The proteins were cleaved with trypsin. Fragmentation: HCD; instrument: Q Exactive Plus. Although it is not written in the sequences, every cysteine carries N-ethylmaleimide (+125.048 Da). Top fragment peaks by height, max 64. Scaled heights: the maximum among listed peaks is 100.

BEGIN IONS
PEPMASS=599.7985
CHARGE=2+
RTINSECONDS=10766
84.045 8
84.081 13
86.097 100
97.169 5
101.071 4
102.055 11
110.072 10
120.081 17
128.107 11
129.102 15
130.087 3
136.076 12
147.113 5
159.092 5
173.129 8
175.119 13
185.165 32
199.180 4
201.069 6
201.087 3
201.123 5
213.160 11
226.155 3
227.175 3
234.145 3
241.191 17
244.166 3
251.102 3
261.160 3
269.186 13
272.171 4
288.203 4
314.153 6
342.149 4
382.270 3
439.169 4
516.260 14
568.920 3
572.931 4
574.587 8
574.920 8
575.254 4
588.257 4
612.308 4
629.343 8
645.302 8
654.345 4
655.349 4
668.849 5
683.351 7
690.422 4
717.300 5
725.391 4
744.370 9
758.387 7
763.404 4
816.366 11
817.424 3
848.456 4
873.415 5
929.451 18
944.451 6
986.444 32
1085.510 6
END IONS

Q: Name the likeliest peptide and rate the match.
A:
1) IVCLELCR (high, 90%)

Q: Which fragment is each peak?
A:
imm(L/I) 86.10
y6 986.44
a2 185.17
y3 516.26
y1 175.12
b2 213.16
imm(E) 102.06
y4 645.30
imm(E-H2O) 84.05
y5 758.39
y7 1085.51
y4-H2O²⁺ 314.15
CL internal 342.15

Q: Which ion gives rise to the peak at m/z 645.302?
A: The ion at m/z 645.302 is y4, corresponding to the last 4 residues (ELCR), charge 1+.

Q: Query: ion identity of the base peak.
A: The signal at m/z 86.097 corresponds to imm(L/I), namely the immonium ion of leucine or isoleucine.